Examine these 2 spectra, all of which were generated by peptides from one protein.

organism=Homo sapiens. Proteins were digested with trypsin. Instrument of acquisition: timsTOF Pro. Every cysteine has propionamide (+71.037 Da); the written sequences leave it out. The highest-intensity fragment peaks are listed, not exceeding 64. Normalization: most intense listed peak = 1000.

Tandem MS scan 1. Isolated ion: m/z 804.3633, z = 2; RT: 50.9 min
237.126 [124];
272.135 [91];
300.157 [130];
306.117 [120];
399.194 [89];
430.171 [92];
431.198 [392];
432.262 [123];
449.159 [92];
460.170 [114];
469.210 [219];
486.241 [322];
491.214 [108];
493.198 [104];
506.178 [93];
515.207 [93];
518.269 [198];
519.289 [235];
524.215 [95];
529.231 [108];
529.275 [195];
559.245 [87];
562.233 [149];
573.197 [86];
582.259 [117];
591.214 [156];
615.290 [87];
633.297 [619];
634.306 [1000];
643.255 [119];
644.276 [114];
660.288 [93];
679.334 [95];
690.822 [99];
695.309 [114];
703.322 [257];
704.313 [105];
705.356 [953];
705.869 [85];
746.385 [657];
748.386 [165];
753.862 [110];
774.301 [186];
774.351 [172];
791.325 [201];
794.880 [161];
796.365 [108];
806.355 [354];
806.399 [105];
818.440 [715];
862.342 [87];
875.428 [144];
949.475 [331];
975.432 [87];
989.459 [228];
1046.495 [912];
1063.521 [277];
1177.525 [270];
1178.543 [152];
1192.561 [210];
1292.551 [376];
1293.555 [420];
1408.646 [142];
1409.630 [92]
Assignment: MALDMGNEIDTQNR [confident, 99%]
Explained peaks:
* 272.135 = y2-NH3
* 300.157 = internal ALD
* 431.198 = b4
* 518.269 = y4
* 562.233 = b5
* 615.290 = y5-H2O
* 633.297 = y5
* 703.322 = y12++
* 746.385 = y6
* 862.342 = b8
* 875.428 = y7
* 975.432 = b9
* 989.459 = y8
* 1046.495 = y9
* 1177.525 = y10
* 1292.551 = y11
* 1293.555 = y11 M+1

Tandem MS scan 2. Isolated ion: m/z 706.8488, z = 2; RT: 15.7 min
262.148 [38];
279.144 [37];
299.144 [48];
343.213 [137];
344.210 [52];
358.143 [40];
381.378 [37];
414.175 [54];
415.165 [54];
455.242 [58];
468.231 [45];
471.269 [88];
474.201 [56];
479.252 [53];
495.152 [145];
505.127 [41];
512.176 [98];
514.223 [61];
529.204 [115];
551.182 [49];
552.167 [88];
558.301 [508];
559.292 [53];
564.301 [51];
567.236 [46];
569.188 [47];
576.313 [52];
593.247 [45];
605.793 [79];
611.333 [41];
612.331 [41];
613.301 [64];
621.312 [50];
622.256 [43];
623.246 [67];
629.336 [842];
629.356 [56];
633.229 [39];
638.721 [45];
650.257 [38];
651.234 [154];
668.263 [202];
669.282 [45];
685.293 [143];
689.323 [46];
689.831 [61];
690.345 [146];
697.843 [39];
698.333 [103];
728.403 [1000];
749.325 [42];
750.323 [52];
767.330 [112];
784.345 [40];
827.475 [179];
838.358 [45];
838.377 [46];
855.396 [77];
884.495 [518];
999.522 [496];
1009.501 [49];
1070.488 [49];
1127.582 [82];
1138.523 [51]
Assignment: GNNQDGVVASQPAR [confident, 99%]
Explained peaks:
* 343.213 = y3
* 414.175 = b4
* 471.269 = y4
* 512.176 = b5-NH3
* 529.204 = b5
* 558.301 = y5
* 564.301 = y11++
* 569.188 = b6-NH3
* 611.333 = y6-H2O
* 621.312 = y12++
* 629.336 = y6
* 668.263 = b7-NH3
* 685.293 = b7
* 697.843 = p-H2O++
* 698.333 = p-NH3++
* 728.403 = y7
* 767.330 = b8-NH3
* 827.475 = y8
* 838.377 = b9-NH3
* 855.396 = b9
* 884.495 = y9
* 999.522 = y10
* 1070.488 = b11
* 1127.582 = y11

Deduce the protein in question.
Synaptosomal-associated protein 25 (SNAP25, P60880).

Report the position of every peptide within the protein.
GNNQDGVVASQPAR (106-119), MALDMGNEIDTQNR (163-176).

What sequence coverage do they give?
The covered part amounts to 28 of 206 residues (14%).